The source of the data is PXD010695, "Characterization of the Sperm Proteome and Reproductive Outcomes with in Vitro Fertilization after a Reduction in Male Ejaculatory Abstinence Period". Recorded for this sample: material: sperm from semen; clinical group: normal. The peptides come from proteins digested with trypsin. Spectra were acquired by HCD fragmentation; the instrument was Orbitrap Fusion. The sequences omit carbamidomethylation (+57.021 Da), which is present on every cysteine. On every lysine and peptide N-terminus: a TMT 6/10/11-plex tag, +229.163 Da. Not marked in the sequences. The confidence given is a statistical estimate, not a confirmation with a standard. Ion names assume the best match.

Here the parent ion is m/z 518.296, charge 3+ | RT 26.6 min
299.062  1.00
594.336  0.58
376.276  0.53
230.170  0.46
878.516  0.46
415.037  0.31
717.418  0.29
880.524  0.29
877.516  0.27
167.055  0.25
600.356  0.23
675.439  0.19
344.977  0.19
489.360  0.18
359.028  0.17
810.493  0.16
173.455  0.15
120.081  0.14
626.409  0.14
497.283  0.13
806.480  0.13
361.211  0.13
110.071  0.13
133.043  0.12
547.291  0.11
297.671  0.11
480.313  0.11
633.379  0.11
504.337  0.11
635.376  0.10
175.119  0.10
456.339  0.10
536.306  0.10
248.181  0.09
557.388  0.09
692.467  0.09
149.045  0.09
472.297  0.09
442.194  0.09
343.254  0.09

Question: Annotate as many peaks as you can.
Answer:
y1 +R	175.119
y4 +PQP	497.283
y5 +P	594.336
y5++	297.671
b1 +L	343.254
b2 +L	456.339
b3 +T	557.388
b4 +C	717.418
immonium C(cam)	133.043
tag ion	230.170

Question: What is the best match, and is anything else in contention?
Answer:
1) LLTCIEPPQPR	near certain, 99%

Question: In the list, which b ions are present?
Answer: b1, b2, b3 and b4.

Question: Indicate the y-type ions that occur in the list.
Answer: y1, y4 and y5.

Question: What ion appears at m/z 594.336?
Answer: Ion: y5. m/z: 594.336. Corresponds to the last 5 residues (PPQPR), charge 1+.

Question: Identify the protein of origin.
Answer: Serine/threonine-protein phosphatase 6 regulatory subunit 3 (PPP6R3, Q5H9R7), residues 169 to 179.